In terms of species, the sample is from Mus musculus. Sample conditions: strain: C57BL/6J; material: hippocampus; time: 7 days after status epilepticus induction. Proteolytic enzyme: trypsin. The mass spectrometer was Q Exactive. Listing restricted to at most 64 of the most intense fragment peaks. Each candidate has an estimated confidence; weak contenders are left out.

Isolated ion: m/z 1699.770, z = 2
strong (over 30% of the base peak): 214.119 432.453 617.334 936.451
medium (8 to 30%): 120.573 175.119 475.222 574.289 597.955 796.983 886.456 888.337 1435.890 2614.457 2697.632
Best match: VTEMLVNVLNIC[Carbamidomethyl]SDDELGSEEDGFDGATAAAR
How sure: tentative, 60%
Runners-up: anything else (tentative, 40%)
Interpreted peaks: 175.119 y1, 214.119 int. VN, 475.222 int. TEML, 574.289 b5, 617.334 y7, 936.451 y10